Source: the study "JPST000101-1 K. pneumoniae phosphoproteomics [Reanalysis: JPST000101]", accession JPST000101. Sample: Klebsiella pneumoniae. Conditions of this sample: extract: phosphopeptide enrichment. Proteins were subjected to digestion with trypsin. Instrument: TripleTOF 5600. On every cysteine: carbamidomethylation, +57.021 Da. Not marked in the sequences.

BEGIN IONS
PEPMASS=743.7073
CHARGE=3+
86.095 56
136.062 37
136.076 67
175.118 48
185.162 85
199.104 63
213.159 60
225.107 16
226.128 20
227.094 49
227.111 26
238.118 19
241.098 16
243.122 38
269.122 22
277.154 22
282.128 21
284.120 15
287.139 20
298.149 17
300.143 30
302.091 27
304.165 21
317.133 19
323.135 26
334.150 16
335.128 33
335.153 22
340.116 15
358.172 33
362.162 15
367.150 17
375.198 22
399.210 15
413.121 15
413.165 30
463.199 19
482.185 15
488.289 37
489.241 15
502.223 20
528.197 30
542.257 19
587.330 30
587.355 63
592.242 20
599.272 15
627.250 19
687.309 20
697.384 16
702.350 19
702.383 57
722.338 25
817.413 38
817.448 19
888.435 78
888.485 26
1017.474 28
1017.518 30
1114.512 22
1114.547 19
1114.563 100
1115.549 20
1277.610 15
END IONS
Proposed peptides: {"LVLEGANGPTYPEADDVLAER": "near certain, 99%"}
Mods: none; Calculated monoisotopic mass: 2228.0961 Da; Explained intensity: 43%; Backbone bonds with an ion: 13 of 20; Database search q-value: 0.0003; Observed mass: 2228.100 Da; Residues whose order the peaks leave open: L1-V2, L3-N7, G8-T10
Assigned peaks:
- 86.095: immonium L/I
- 136.076: immonium Y
- 175.118: y1
- 185.162: a2
- 213.159: b2
- 287.139: y2-NH3
- 304.165: y2
- 358.172: y3-NH3
- 375.198: y3
- 488.289: y4
- 528.197: internal-PEADD
- 587.355: y5
- 697.384: b7
- 702.383: y6
- 817.413: y7
- 888.435: y8
- 1017.474: y9
- 1114.547: y10
- 1115.549: y10 13C
- 1277.610: y11